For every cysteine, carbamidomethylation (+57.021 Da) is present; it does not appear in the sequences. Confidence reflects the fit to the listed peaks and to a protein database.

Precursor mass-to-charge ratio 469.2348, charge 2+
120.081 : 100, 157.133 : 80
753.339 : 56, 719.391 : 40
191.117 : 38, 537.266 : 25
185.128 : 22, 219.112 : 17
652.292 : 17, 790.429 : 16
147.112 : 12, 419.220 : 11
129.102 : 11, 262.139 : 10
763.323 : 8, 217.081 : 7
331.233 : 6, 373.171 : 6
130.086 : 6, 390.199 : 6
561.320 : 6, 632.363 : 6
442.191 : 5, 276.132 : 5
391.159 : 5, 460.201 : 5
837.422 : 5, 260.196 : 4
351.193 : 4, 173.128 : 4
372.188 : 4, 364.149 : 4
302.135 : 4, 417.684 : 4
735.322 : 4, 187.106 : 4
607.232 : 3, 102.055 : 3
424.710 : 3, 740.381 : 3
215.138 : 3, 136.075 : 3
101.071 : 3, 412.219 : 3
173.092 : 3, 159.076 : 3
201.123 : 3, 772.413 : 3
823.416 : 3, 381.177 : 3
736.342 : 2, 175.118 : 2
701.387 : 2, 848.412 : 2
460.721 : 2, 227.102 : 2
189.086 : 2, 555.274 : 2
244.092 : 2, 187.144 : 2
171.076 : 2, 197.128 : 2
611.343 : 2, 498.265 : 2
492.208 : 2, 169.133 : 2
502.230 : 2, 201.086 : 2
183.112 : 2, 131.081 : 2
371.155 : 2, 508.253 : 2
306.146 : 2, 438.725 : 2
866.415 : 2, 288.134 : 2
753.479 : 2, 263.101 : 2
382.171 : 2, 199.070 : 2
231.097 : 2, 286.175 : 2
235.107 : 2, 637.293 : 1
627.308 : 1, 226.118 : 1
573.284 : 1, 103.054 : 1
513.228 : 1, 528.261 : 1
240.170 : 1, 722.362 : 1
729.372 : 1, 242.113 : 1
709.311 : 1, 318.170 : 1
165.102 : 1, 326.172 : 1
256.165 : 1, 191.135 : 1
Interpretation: ALTDFQDK, 0.99
Modified residues: none | Chemical formula: C41H64N10O15 | Calculated monoisotopic mass: 936.4553 Da | Share of listed intensity explained: 59% | Bond coverage: 7 of 7 | Precursor neutral mass: 936.455 Da
Fragment assignments:
101.071	immonium Q
120.081	immonium F
129.102	y1-H2O
130.086	y1-NH3
147.112	y1
157.133	a2
185.128	b2
187.144	internal LT-CO
189.086	internal TD-CO
197.128	internal LT-H2O
199.070	internal TD-H2O
215.138	internal LT
217.081	internal TD
235.107	internal DF-CO
244.092	internal QD
262.139	y2
263.101	internal DF
276.132	internal FQ
286.175	b3
364.149	internal TDF
372.188	y3-H2O
373.171	y3-NH3
390.199	y3
391.159	internal DFQ
424.710	y7-H2O++
460.721	precursor-NH3++
492.208	internal TDFQ
537.266	y4
652.292	y5
735.322	y6-H2O
753.339	y6
848.412	y7-H2O
866.415	y7
Probably co-isolated: FASATEALK [z=2] - b2 219.112, y2 260.196, b3 306.146, y3 331.233, y5 561.320, y6 632.363, y7 719.391, y8 790.429

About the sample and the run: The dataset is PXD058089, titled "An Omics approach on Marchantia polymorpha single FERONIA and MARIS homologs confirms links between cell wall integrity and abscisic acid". The sample was sourced from Marchantia polymorpha. Conditions of this sample: run type: fraction series; material: thallus with rhizoids; pooled conditions: Tak-1, Tak-2, Mpfer-1, Mpmri-1; extract: strong cation exchange fractionation; fraction: SCX fraction 5. enzyme=trypsin. Recorded with HCD fragmentation (instrument: Q Exactive Plus).